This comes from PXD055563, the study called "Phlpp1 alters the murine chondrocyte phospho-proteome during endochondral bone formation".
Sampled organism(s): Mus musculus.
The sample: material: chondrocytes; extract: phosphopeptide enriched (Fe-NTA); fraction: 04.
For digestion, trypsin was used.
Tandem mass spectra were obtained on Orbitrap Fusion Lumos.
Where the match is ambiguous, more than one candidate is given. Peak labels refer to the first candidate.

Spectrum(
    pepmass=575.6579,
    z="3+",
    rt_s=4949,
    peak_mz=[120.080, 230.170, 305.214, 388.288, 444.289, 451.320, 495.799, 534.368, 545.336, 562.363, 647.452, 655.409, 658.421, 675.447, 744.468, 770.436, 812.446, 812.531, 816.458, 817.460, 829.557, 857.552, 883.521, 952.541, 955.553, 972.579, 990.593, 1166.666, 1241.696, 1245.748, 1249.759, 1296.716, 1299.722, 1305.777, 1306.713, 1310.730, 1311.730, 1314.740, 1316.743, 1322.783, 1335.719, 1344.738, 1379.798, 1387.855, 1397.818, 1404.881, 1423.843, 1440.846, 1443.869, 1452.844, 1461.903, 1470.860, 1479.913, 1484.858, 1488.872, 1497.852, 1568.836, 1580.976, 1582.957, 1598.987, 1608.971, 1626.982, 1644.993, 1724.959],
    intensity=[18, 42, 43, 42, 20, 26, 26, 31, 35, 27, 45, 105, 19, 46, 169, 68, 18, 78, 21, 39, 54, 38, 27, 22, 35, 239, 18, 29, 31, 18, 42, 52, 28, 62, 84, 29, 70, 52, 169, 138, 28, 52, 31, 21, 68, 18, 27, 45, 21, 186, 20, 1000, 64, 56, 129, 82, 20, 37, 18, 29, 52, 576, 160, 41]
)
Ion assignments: {"b6-H3PO4": 972.579, "b4-H3PO4": 744.468, "y3": 655.409, "y4": 770.436, "b7-H2O": 1484.858, "b3": 675.447, "a3": 647.452, "whole tag": 305.214, "parent": 1724.959, "b5-H3PO4": 857.552, "b2-NH3": 545.336, "a2": 534.368, "y8-H3PO4": 1166.666, "b2": 562.363, "y5": 883.521, "y6-H3PO4": 952.541, "b8-H3PO4": 1461.903, "b3-NH3": 658.421, "b7-H3PO4": 1404.881, "imm(F)": 120.080}
Call: [TMTpro]-RTLS[Phospho]IDK[TMTpro]GF
Match probability: 0.99
Mods: a TMTpro tag on the N-terminus, phosphorylation on S4 and a TMTpro tag on K7 | Theoretical neutral mass: 1723.9519 Da | Mass error: -0.0 ppm | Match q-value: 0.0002 | Species: Mus musculus | Neutral mass: 1723.952 Da